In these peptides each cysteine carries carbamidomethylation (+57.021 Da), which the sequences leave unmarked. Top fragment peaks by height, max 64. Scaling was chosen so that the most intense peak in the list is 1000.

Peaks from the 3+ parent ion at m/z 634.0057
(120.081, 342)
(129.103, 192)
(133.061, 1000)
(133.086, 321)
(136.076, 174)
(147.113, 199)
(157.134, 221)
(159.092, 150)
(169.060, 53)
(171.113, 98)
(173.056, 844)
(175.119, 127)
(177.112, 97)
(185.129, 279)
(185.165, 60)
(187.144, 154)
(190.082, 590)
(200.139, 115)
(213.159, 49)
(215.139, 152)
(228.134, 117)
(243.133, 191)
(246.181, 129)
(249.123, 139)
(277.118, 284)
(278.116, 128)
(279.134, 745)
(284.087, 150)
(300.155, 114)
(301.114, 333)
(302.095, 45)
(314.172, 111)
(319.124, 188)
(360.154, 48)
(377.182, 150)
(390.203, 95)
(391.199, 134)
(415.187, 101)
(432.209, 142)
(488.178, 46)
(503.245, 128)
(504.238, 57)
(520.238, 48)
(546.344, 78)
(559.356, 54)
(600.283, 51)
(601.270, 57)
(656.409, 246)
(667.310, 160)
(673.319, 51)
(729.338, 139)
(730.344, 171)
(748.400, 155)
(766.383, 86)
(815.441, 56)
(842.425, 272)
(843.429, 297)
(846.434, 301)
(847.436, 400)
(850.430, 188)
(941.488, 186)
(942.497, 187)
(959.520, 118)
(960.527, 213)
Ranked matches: {"AKDN[+0.9840]ELGLVLGEDWIVK": 0.85}
Chemical formula: C86H138N20O28; Precursor mass error: -1.9 ppm; Intensity explained: 16%; Neutral mass: 1898.995 Da
Peak assignments:
* 147.113 = y1
* 246.181 = y2
* 846.434 = y7
* 959.520 = y8
* 200.139 = b2
* 729.338 = b7
* 842.425 = b8
* 941.488 = b9
* 129.103 = y1-H2O
* 942.497 = y8-NH3
* 159.092 = imm. W

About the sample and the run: Enzyme: trypsin. The spectra come from Q Exactive Plus, and fragmentation was by HCD.